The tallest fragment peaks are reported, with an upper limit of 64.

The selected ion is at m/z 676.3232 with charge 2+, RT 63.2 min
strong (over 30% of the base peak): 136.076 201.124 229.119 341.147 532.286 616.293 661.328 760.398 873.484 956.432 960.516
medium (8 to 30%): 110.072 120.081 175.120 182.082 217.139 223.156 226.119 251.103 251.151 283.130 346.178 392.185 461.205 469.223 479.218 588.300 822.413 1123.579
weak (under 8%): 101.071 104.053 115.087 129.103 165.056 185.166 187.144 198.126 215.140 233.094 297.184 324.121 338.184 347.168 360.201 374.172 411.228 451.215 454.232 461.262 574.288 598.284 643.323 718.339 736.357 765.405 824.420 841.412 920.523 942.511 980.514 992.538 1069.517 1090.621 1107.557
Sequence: HLSMFPQDLTY (high)
PTMs: none; Molecular formula: C62H90N14O18S; Theoretical neutral mass: 1350.6278 Da; Precursor mass error: +3.0 ppm; Explained intensity: 37%; Species: Saccharomyces cerevisiae; Cleavage: one end was not made by the enzyme
Explained peaks: 101.071 Q immonium | 104.053 M immonium | 110.072 H immonium | 120.081 F immonium | 136.076 Y immonium | 182.082 y1 | 223.156 a2 | 251.151 b2 | 283.130 y2 | 338.184 b3 | 341.147 PQD internal | 451.215 b4-H2O | 454.232 PQDL internal | 469.223 b4 | 588.300 a5 | 598.284 b5-H2O | 616.293 b5 | 718.339 y6-H2O | 736.357 y6 | 841.412 b7 | 956.432 b8 | 1069.517 b9

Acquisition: Sample source (organism): Saccharomyces cerevisiae. Experimental condition: material: mitochondria; genotype: wild type; method: Orbitrap Exploris 480, DDA positive mode. Enzyme used for proteolysis: trypsin. How were the ions fragmented? By HCD.